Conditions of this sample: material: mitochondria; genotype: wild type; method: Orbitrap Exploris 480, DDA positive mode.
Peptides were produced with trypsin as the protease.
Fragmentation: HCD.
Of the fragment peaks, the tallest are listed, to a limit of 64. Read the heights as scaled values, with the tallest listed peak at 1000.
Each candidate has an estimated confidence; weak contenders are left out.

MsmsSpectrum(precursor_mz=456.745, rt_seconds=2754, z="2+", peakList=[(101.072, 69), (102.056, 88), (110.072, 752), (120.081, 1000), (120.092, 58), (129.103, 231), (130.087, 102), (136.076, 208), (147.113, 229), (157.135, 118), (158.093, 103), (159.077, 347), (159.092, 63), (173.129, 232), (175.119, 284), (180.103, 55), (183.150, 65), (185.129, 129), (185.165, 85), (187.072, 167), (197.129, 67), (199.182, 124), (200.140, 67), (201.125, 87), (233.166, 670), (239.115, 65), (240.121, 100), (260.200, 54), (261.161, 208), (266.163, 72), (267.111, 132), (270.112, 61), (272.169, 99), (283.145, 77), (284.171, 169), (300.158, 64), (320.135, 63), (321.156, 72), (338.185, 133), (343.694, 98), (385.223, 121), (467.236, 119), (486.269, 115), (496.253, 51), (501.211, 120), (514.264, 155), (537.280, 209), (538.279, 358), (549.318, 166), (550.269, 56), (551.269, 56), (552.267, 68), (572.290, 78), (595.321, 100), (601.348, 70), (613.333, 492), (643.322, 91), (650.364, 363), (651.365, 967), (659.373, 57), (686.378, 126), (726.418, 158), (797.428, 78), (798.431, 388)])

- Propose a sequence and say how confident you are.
  * DAIVETHK 99%

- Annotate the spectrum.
  Imm-E at 102.056 | Imm-H at 110.072 | y1-H2O at 129.103 | y1-NH3 at 130.087 | y1 at 147.113 | a2 at 159.077 | b2 at 187.072 | y2-H2O at 266.163 | y2 at 284.171 | b3 at 300.158 | y3 at 385.223 | y4-H2O at 496.253 | y4 at 514.264 | y5-H2O at 595.321 | y5 at 613.333 | y6 at 726.418

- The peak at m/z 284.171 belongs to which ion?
  m/z 284.171 = y2; the last 2 residues (HK), charge 1+.

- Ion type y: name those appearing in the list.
  y1, y2, y3, y4, y5 and y6.